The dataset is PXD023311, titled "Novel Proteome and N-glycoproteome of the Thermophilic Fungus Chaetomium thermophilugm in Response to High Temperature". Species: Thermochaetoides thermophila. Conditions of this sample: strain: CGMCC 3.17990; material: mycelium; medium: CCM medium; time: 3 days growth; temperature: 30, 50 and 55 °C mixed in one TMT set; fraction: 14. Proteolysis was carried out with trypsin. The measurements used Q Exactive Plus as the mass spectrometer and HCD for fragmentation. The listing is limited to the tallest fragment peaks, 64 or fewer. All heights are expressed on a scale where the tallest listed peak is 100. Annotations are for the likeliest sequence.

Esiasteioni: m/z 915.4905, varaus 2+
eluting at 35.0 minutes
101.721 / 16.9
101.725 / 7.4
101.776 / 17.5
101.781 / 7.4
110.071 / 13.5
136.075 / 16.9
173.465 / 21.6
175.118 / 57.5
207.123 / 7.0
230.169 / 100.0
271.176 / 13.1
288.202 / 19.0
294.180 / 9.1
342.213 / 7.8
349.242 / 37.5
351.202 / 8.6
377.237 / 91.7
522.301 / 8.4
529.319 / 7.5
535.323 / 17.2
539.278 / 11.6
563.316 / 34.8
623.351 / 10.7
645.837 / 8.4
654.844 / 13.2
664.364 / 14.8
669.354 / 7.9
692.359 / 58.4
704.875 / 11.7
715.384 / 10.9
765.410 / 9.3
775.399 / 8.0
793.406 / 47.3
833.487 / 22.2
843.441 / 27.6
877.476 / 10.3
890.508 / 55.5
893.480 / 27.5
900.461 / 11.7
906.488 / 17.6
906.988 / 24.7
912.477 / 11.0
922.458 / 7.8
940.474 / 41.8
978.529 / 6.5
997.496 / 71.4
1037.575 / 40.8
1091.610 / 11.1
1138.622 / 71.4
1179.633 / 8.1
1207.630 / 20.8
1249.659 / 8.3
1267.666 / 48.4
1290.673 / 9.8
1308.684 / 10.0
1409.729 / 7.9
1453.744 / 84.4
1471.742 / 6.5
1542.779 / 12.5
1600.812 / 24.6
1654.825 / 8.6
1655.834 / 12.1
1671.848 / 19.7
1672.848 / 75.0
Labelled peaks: {"Imm-Y": 136.08, "y1": 175.12, "tag ion": 230.17, "y2-NH3": 271.18, "y2": 288.20, "y3-NH3": 342.21, "a1": 349.24, "b1": 377.24, "y4": 522.30, "a2": 535.32, "b2": 563.32, "y5": 623.35, "a3": 664.36, "b3": 692.36, "a4": 765.41, "b4-H2O": 775.40, "b4": 793.41, "y7": 833.49, "y8": 890.51, "p-H2O++": 906.49, "p-H2O++ M+1": 906.99, "a5": 912.48, "b5-H2O": 922.46, "b5": 940.47, "b6": 997.50, "y9": 1037.58, "y10": 1138.62, "a8": 1179.63, "b8": 1207.63, "y11-H2O": 1249.66, "y11": 1267.67, "b9-H2O": 1290.67, "b9": 1308.68, "y12": 1453.74, "b10": 1471.74, "b11": 1542.78}
Possible peptides:
#1 [TMT6plex]-FWETFGPITYAIR (confidence 99%)
Modifications: a TMT 6/10/11-plex tag on the N-terminus | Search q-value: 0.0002 | Protein: O-acetylhomoserine aminocarboxypropyltransferase (CTHT_0008580, G0S034) | Taxon: Chaetomium thermophilum | Residues whose order the peaks leave open: P7-I8